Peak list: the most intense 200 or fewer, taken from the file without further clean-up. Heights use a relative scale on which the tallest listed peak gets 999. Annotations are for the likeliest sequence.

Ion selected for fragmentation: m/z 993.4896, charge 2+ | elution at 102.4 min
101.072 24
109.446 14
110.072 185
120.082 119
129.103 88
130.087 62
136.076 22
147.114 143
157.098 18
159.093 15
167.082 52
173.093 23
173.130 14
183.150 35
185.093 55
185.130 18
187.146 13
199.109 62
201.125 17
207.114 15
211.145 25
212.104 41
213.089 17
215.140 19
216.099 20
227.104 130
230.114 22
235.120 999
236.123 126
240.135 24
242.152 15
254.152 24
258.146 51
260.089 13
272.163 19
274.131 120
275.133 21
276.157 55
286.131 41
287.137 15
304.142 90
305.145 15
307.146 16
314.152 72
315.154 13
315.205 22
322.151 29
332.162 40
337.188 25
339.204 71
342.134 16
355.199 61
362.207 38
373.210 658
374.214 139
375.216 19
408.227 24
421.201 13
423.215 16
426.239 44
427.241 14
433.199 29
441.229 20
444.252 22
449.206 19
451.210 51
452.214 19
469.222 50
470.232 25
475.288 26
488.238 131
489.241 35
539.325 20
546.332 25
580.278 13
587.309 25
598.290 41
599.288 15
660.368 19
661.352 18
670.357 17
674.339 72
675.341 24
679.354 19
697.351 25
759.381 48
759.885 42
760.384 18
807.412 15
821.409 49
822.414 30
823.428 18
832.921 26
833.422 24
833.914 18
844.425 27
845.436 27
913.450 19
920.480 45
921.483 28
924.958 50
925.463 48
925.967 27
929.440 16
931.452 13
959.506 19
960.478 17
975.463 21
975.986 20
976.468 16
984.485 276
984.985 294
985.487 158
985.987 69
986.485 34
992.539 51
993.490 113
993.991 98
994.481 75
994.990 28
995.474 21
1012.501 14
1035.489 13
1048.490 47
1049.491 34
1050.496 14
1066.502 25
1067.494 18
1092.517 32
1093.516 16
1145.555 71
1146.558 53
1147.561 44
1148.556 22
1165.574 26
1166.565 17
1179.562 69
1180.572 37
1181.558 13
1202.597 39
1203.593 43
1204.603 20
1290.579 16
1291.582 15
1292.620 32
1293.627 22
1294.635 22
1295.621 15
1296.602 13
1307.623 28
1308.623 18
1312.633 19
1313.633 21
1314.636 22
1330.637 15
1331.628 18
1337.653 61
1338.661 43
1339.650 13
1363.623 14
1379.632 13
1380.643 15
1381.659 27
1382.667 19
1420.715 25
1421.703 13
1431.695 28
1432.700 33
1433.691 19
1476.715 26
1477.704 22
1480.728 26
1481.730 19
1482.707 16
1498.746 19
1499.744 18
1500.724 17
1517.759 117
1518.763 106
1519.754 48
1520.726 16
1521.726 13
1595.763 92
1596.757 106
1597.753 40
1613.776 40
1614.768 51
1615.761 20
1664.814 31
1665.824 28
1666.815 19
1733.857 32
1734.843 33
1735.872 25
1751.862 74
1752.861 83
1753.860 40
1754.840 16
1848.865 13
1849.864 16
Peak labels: [(147.11, "y1"), (276.16, "y2"), (373.21, "y3"), (488.24, "y4"), (587.31, "y5"), (674.34, "y6"), (821.41, "y7"), (920.48, "y8"), (1092.52, "y10"), (1179.56, "y11"), (1307.62, "y12"), (1420.72, "y13"), (1517.76, "y14"), (759.38, "y14 2+"), (1664.81, "y15"), (832.92, "y15 2+"), (1751.86, "y16"), (924.96, "y17 2+"), (235.12, "b2"), (322.15, "b3"), (469.22, "b4"), (679.35, "b6"), (807.41, "b7"), (1066.50, "b10"), (1165.57, "b11"), (1312.63, "b12"), (1498.75, "b14"), (1613.78, "b15"), (129.10, "y1-H2O"), (130.09, "y1-NH3"), (258.15, "y2-H2O"), (355.20, "y3-H2O"), (470.23, "y4-H2O"), (1290.58, "y12-NH3"), (1500.72, "y14-NH3"), (1733.86, "y16-H2O"), (304.14, "b3-H2O"), (451.21, "b4-H2O"), (661.35, "b6-H2O"), (1048.49, "b10-H2O"), (1294.64, "b12-H2O"), (1295.62, "b12-NH3"), (1381.66, "b13-H2O"), (1480.73, "b14-H2O"), (1595.76, "b15-H2O"), (1596.76, "b15-NH3"), (441.23, "a4"), (984.49, "prec-H2O 2+"), (993.49, "prec 2+"), (157.10, "int(PS-CO)"), (167.08, "int(PS-H2O)"), (183.15, "int(PL-CO)"), (185.09, "int(PS)"), (199.11, "int(PE-CO)"), (211.15, "int(PL)"), (213.09, "int(DP)"), (216.10, "int(QS)"), (227.10, "int(PE)"), (242.15, "int(LQ)"), (260.09, "int(SGD)"), (314.15, "int(PSF-H2O)"), (332.16, "int(PSF)"), (339.20, "int(PLQ)"), (342.13, "int(DPE)"), (426.24, "int(PLQS)"), (449.21, "int(DVFS)"), (598.29, "int(PLQSGD)"), (670.36, "int(PSFPLQ)"), (101.07, "imm Q"), (110.07, "imm H"), (120.08, "imm F"), (236.12, "b2 13C"), (305.15, "b3-H2O 13C"), (315.15, "int(PSF-H2O) 13C"), (374.21, "y3 13C"), (375.22, "y3 13C2"), (427.24, "int(PLQS) 13C"), (452.21, "b4-H2O 13C"), (489.24, "y4 13C"), (599.29, "int(PLQSGD) 13C"), (675.34, "y6 13C"), (759.89, "y14 2+ 13C"), (760.38, "y14 2+ 13C2"), (822.41, "y7 13C"), (833.42, "y15 2+ 13C"), (921.48, "y8 13C"), (925.46, "y17 2+ 13C"), (925.97, "y17 2+ 13C2"), (984.99, "prec-H2O 2+ 13C"), (985.49, "prec-H2O 2+ 13C2"), (985.99, "prec-H2O 2+ 13C3"), (993.99, "prec 2+ 13C"), (1049.49, "b10-H2O 13C"), (1050.50, "b10-H2O 13C2"), (1093.52, "y10 13C"), (1180.57, "y11 13C"), (1291.58, "y12-NH3 13C"), (1308.62, "y12 13C"), (1313.63, "b12 13C"), (1314.64, "b12 13C2"), (1382.67, "b13-H2O 13C"), (1481.73, "b14-H2O 13C"), (1499.74, "b14 13C"), (1518.76, "y14 13C"), (1519.75, "y14 13C2"), (1597.75, "b15-NH3 13C"), (1614.77, "b15 13C"), (1615.76, "b15 13C2"), (1665.82, "y15 13C"), (1666.82, "y15 13C2"), (1752.86, "y16 13C"), (1753.86, "y16 13C2")]
Proposed sequence: HPSFPLQSGDVFSVDPEK
How sure: 0.99
Next best: none in contention
Chemical formula: C90H132N22O29 | Theoretical neutral mass: 1984.9531 Da | Mass error: +5.8 ppm | Share of listed intensity explained: 77% | Protein match: Small ribosomal subunit protein uS4m (CAALFM_CR04140WA, Q5A6Q6) | Position in protein: 140-157 | Taxon: Candida albicans | Measured neutral mass: 1984.965 Da

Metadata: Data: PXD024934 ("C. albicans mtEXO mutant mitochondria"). Species sampled: Candida albicans. Experimental condition: material: isolated mitochondria; extract: FASP trypsin digest. enzyme=trypsin. Instrument = LTQ Orbitrap Elite; fragmentation = HCD.